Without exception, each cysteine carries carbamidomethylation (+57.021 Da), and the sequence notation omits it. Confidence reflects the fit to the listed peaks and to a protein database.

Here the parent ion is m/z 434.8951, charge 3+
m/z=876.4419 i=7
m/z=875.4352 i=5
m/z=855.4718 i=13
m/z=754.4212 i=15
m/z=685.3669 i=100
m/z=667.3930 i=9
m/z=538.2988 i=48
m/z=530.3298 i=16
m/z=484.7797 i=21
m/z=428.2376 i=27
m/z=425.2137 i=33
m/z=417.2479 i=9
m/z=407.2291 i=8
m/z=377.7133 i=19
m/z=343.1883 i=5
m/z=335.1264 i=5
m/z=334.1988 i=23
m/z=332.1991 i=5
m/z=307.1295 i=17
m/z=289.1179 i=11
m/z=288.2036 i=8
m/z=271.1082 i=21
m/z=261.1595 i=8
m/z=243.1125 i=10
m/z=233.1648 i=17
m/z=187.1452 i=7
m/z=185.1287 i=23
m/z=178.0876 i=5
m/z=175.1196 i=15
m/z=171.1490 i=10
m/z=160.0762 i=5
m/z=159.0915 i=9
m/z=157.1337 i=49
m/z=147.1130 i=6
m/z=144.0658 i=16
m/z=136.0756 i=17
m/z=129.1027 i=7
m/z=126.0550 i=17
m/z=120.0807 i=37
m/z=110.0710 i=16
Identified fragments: 110.0710 is imm. H; 136.0756 is imm. Y; 144.0658 is a(1)+; 175.1196 is y(1)+; 288.2036 is y(2)+; 307.1295 is a(2)+; 334.1988 is y(5)++; 335.1264 is b(2)+; 377.7133 is y(6)++; 417.2479 is y(3)+; 428.2376 is y(7)++; 484.7797 is y(8)++; 530.3298 is y(4)+; 667.3930 is y(5)+; 754.4212 is y(6)+; 855.4718 is y(7)+
First choice: [+42.0106]-EYLTSHLEIR, 0.99
Modified residues: acetylation on the N-terminus
Molecular formula: C58H91N15O19
Calculated mass: 1301.6616 Da
Intensity explained: 35%
Cleavages seen: 8 of 9
Taxon: Homo sapiens
Order taken from the database: E1-Y2

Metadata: The origin of the sample is Homo sapiens. Proteolytic enzyme: trypsin. The experiment used HCD for fragmentation.